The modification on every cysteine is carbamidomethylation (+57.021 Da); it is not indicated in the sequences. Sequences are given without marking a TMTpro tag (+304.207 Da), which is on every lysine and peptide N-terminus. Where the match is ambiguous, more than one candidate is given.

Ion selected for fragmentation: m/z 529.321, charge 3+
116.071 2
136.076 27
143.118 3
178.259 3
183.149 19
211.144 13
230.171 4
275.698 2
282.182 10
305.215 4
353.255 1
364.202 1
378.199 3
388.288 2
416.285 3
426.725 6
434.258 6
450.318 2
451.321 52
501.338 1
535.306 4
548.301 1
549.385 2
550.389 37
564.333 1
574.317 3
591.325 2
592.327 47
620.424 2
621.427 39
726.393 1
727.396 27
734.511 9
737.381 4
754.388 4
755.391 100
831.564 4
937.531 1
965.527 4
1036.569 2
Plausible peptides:
1. ETGYPLAVK, very high
Calculated monoisotopic mass: 1584.9372 Da | Bond coverage: 8 of 8 | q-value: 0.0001 | Species: Mus musculus | Measured neutral mass: 1584.941 Da | Residues the ladder does not order: none
Labelled peaks: immonium Y 136.076; internal PL-CO 183.149; internal PL 211.144; y2 2+ 275.698; internal PLA 282.182; whole tag 305.215; y5 2+ 416.285; b1 434.258; y1 451.321; b2 535.306; y2 550.389; a3 564.333; b3-H2O 574.317; b3 592.327; y3 621.427; a4 727.396; y4 734.511; b4-H2O 737.381; b4 755.391; y5 831.564; a6 937.531; b6 965.527; b7 1036.569

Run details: Species of origin: Mus musculus. Recorded for this sample: material: heart. The peptides come from proteins digested with trypsin. Instrument: Orbitrap Fusion Lumos, HCD.